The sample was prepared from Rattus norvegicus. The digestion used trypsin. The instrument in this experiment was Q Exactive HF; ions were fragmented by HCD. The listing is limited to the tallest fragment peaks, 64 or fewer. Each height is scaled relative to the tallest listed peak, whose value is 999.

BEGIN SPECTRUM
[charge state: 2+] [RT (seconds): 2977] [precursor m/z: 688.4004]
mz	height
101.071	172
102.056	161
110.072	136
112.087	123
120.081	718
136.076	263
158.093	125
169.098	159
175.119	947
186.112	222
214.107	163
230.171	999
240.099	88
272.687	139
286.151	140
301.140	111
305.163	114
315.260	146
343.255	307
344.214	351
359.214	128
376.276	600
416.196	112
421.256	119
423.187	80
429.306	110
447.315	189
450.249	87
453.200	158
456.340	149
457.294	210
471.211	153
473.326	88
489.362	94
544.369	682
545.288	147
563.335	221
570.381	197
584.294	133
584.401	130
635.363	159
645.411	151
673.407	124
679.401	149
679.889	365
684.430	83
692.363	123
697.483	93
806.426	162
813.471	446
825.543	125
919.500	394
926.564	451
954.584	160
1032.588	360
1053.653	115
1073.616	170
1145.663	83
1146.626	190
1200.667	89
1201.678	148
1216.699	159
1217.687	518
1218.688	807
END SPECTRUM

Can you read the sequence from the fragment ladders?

Precursor neutral mass is 1374.786 Da (m/z 688.4004, charge state 2+).

The y-ion series, read from the C-terminus, with a start of 19.018 (water plus a proton):
y1 175.119: +156.101 = R
y3 450.249: +275.130 = possibly F + Q (order not shown)
y4 563.335: +113.086 = L/I
y5 692.363: +129.028 = E
y6 806.426: +114.063 = N
y7 919.500: +113.074 = L/I
y8 1032.588: +113.088 = L/I
The whole peptide (MH+) lies 343.21 above the last y ion, matching N with the terminal +229.16

b-ion ladder, read starting at the N-terminus, from a single proton (1.007):
b1 344.214: +343.207 = N with the terminal +229.16
b2 457.294: +113.080 = L/I
b3 570.381: +113.087 = L/I
b4 684.430: +114.049 = N
b5 813.471: +129.041 = E
b6 926.564: +113.093 = L/I
b7 1073.616: +147.052 = F
b8 1201.678: +128.062 = Q
MH+ - H2O - last b ion: 156.10 = R

The peptide [TMT6plex]-NILNELFQR is the match, with a theoretical mass of 1374.782 Da. The ladders do not distinguish L from I.

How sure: near certain, 99%
Peak assignments: 230.171 cleaved tag, 175.119 y1, 120.081 imm F, 926.564 b6, 813.471 b5, 919.500 y7, 679.889 parent-NH3²⁺, 1032.588 y8, 344.214 b1, 563.335 y4, 457.294 b2, 570.381 b3, 101.071 imm Q, 1073.616 b7, 806.426 y6, 102.056 imm E, 679.401 parent-H2O²⁺, 1201.678 b8, 286.151 y2-NH3, 158.093 y1-NH3, 692.363 y5, 112.087 imm R-NH3, 429.306 a2, 450.249 y3, 684.430 b4